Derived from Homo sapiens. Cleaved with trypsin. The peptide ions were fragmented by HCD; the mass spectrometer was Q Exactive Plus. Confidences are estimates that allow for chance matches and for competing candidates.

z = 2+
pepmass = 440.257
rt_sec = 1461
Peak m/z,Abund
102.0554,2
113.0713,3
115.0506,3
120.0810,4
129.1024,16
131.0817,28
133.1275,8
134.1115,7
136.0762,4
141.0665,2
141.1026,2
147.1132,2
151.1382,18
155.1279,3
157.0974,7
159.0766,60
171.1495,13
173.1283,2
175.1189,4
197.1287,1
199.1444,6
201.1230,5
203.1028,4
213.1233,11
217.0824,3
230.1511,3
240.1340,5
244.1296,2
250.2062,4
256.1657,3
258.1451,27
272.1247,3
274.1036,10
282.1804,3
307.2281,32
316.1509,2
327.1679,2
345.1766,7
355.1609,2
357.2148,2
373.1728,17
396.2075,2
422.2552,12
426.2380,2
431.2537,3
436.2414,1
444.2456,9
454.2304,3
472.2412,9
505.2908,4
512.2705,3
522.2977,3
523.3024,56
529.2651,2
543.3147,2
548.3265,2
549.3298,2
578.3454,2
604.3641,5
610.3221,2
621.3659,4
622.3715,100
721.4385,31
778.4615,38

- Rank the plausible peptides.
  TGVVTDGVK(+4.03)
ID confidence: 0.99
Close rivals: nothing close

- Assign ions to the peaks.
  129.1024,int. GV-CO
131.0817,a2
133.1275,y1-H2O
134.1115,y1-NH3
141.0665,b2-H2O
151.1382,y1
157.0974,int. GV
159.0766,b2
171.1495,int. VV-CO
173.1283,int. VT-CO
199.1444,int. VV
201.1230,int. VT
217.0824,int. TD
230.1511,a3
240.1340,b3-H2O
250.2062,y2
256.1657,int. GVV
258.1451,b3
272.1247,int. DGV
274.1036,int. TDG
307.2281,y3
316.1509,int. VTD
357.2148,b4
373.1728,int. VTDG
422.2552,y4
431.2537,p-H2O²⁺
505.2908,y5-H2O
523.3024,y5
604.3641,y6-H2O
622.3715,y6
721.4385,y7
778.4615,y8

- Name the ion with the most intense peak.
  m/z 622.3715 is labelled y6, which refers to the last 6 residues (VTDGVK), charge 1+.

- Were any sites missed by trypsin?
  No missed cleavages.

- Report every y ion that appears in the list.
  y1, y2, y3, y4, y5, y6, y7 and y8.

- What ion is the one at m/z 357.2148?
  The ion b4 gives the peak at m/z 357.2148; it corresponds to the first 4 residues (TGVV), charge 1+.